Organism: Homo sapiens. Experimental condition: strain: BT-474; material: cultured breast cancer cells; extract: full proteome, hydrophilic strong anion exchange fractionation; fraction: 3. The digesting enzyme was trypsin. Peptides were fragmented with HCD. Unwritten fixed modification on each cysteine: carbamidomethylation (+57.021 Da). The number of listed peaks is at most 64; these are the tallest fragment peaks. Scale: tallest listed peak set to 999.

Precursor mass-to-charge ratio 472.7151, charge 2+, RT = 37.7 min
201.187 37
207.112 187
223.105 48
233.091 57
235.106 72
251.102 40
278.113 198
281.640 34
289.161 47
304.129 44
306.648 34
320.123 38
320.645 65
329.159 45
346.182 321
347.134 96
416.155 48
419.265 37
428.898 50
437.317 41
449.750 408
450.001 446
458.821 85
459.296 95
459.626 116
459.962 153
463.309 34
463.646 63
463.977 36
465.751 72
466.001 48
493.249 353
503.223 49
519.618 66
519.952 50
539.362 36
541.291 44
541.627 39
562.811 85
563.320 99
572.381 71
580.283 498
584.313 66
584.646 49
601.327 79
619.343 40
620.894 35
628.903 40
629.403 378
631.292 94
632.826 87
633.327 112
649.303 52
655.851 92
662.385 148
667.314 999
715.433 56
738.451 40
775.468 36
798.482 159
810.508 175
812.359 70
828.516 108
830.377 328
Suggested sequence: [Carbamyl]-AYSSFGGGR (confidence 99%)
PTMs: carbamylation on the N-terminus
Chemical formula: C40H57N13O14
Calculated mass: 943.4148 Da
Matched intensity: 39%
Cleavages seen: 6 of 8
Taxon: Homo sapiens
Order taken from the database: G7-R9
Peak annotations:
201.187 37 n/a
207.112 187 n/a
223.105 48 n/a
233.091 57 n/a
235.106 72 n/a
251.102 40 n/a
278.113 198 b2
281.640 34 y6-H2O 2+
289.161 47 y3
304.129 44 n/a
306.648 34 n/a
320.123 38 n/a
320.645 65 n/a
329.159 45 y4-NH3
346.182 321 y4
347.134 96 b3-H2O
416.155 48 n/a
419.265 37 n/a
428.898 50 n/a
437.317 41 n/a
449.750 408 n/a
450.001 446 n/a
458.821 85 n/a
459.296 95 n/a
459.626 116 n/a
459.962 153 n/a
463.309 34 n/a
463.646 63 n/a
463.977 36 n/a
465.751 72 n/a
466.001 48 n/a
493.249 353 y5
503.223 49 n/a
519.618 66 n/a
519.952 50 n/a
539.362 36 n/a
541.291 44 n/a
541.627 39 n/a
562.811 85 n/a
563.320 99 n/a
572.381 71 n/a
580.283 498 y6
584.313 66 n/a
584.646 49 n/a
601.327 79 n/a
619.343 40 n/a
620.894 35 n/a
628.903 40 n/a
629.403 378 n/a
631.292 94 n/a
632.826 87 n/a
633.327 112 n/a
649.303 52 y7-H2O
655.851 92 n/a
662.385 148 n/a
667.314 999 y7
715.433 56 n/a
738.451 40 n/a
775.468 36 n/a
798.482 159 n/a
810.508 175 n/a
812.359 70 y8-H2O
828.516 108 n/a
830.377 328 y8